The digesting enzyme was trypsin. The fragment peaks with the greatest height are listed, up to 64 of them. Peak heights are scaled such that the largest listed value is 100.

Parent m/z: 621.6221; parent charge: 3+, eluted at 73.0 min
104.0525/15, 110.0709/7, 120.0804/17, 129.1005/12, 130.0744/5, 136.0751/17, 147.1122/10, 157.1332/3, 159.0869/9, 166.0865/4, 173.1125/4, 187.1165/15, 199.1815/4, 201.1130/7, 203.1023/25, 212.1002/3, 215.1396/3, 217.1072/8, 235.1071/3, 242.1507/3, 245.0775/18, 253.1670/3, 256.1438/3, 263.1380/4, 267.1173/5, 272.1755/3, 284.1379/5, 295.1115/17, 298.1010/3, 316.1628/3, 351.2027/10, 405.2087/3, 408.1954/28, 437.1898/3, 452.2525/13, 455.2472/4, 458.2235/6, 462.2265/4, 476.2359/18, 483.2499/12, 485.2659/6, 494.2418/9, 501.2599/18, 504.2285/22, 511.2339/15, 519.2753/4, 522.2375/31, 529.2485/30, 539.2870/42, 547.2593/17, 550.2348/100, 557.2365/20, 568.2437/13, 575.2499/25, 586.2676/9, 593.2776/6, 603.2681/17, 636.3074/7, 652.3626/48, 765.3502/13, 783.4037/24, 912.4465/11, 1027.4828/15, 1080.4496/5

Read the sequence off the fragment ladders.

The precursor at m/z 621.6221, charge 3+, has a neutral mass of 1861.844 Da.

y ladder from the C-terminus, baseline water + proton = 19.018:
y1 147.1122: +128.0944 = K
y3 351.2027: +204.0905 = maybe F + G; order not shown
y4 452.2525: +101.0498 = T
y5 539.2870: +87.0345 = S
y6 652.3626: +113.0756 = L/I
y7 783.4037: +131.0411 = M
y8 912.4465: +129.0428 = E
y9 1027.4828: +115.0363 = D
The last y ion falls 835.37 short of MH+, which corresponds to a gap that this step does not resolve

The b series goes from the N-terminus, and its starting value is a proton (1.007):
b2 295.1115: +294.1042 = maybe F + M(+15.99), or M + Y; order not shown
b3 408.1954: +113.0839 = L/I
b5 636.3074: +228.1120 = maybe D + L/I, or E + V, or M + P; order not shown
b6 765.3502: +129.0428 = E
b? 1080.4496: +315.0994 = a gap that this step does not resolve

Given the precursor mass, the b ion at 765.3502 and the y ion at 1027.4828 break bonds that are 71.03 apart: A

Together the steps give {294.1042}L{228.1120}EADEMLST{204.0905}K, with each open stretch written as its mass. I and L are not distinguished.

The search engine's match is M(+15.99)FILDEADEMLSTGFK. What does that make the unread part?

294.1042 = M(+15.99)F (calculated 294.104)
228.1120 = LD (calculated 228.111)
204.0905 = GF (calculated 204.090)
Whole peptide: calculated 1861.848 Da, measured 1861.844.

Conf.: 0.99
Explained peaks: 147.1122 -> y1, 351.2027 -> y3, 452.2525 -> y4, 539.2870 -> y5, 652.3626 -> y6, 783.4037 -> y7, 912.4465 -> y8, 1027.4828 -> y9, 295.1115 -> b2, 408.1954 -> b3, 636.3074 -> b5, 765.3502 -> b6, 1080.4496 -> b9, 129.1005 -> y1-H2O, 267.1173 -> a2, 104.0525 -> imm. M, 120.0804 -> imm. F